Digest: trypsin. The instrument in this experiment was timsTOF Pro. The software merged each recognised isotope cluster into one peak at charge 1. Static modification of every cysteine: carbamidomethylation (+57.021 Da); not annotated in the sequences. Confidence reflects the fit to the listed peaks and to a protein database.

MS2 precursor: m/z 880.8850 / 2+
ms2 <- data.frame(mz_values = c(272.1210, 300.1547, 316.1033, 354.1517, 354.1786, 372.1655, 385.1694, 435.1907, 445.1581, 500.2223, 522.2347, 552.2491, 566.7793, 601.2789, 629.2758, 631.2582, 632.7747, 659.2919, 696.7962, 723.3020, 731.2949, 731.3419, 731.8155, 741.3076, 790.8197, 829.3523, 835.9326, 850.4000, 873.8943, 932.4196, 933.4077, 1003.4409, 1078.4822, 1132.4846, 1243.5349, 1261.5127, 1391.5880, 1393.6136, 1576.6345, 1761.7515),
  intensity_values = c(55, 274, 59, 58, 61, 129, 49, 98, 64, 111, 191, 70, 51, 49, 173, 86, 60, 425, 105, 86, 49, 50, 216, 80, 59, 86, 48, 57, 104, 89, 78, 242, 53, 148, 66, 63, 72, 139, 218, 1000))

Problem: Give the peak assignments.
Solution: 522.23 y5, 659.29 y6 +H, 932.42 y8 +CL, 1003.44 y9 +A, 1132.48 y10 +E, 1261.51 y11 +E, 631.26 y11^2+, 731.29 y13^2+ +AE, 1576.63 y14 +D, 300.15 b3 +ALD, 629.28 b6 +AEE, 829.35 b8 +EA, 1243.53 y11-18, 601.28 a6, 445.16 internal-DAEE

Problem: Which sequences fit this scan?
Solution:
  ALDAEEEACLHSCAGK (confidence 0.99)

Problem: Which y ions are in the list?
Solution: y5, y6, y8, y9, y10, y11, y13 and y14.

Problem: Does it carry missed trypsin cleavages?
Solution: No.